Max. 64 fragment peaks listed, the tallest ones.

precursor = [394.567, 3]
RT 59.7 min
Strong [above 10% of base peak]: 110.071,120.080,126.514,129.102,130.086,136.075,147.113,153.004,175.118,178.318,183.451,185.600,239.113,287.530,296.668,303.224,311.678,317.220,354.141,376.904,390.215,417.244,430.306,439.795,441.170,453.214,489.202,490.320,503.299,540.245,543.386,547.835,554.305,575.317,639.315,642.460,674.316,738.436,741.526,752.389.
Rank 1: SDTHVVLLGLK (confidence 99%)
PTMs: none | Bond coverage: 9 of 10 | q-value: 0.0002 | Precursor neutral mass: 1180.679 Da | Order not shown by the fragments: G9-L10
Annotation: 147.113 y1; 317.220 y3; 430.306 y4; 543.386 y5; 642.460 y6; 741.526 y7; 439.795 y8(2+); 490.320 y9(2+); 547.835 y10(2+); 441.170 b4; 540.245 b5; 639.315 b6; 752.389 b7; 129.102 y1-H2O; 130.086 y1-NH3; 239.113 internal TH; 354.141 internal DTH; 453.214 internal DTHV; 110.071 immonium H

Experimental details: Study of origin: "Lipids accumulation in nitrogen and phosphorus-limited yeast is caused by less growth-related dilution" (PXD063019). The study's record names Yarrowia lipolytica and Rhodotorula toruloides. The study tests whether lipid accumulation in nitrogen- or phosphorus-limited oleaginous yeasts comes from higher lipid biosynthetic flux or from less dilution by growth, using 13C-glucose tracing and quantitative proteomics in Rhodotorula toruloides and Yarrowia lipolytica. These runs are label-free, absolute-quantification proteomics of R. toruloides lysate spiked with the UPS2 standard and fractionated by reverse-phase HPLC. Sample conditions: strain: IFO0880; material: cells; method: label-free data-dependent acquisition, Orbitrap Fusion Lumos. The digest was prepared with trypsin. The fragments were produced by HCD.